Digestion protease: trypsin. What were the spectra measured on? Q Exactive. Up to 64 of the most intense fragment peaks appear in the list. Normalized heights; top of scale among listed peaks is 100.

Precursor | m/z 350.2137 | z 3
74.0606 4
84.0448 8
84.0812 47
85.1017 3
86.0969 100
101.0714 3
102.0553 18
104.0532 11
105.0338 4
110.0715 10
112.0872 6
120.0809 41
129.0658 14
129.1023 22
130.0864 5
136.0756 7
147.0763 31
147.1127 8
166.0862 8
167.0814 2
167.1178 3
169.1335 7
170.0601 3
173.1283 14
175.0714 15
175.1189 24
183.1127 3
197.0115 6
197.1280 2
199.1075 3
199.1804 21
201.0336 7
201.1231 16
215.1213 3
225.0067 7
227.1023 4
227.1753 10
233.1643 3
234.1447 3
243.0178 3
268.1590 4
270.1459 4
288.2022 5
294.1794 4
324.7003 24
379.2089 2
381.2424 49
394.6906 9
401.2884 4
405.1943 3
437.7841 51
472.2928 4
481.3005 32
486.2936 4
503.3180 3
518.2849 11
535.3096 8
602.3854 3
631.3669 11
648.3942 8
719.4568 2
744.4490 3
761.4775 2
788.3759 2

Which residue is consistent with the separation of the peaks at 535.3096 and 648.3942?
Observed difference: 113.0846. Matching residue: leucine or isoleucine (L/I). Residue mass: 113.0841.

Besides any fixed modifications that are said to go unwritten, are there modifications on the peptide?
None.

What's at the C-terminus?
Arginine, symbol R.

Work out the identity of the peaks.
  175.1189 y1
  535.3096 y4
  268.1590 y4(2+)
  648.3942 y5
  324.7003 y5(2+)
  761.4775 y6
  381.2424 y6(2+)
  437.7841 y7(2+)
  481.3005 y8(2+)
  175.0714 b2
  518.2849 y4-NH3
  631.3669 y5-NH3
  744.4490 y6-NH3
  472.2928 y8-H2O(2+)
  270.1459 b3-H2O
  147.0763 a2
  173.1283 int. SL-CO
  183.1127 int. SL-H2O
  199.1804 int. LL-CO
  201.1231 int. SL
  227.1753 int. LL
  86.0969 imm(L/I)
  112.0872 imm(R-NH3)
  120.0809 imm(F)

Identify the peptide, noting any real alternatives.
#1 SSLLLGFRR | confident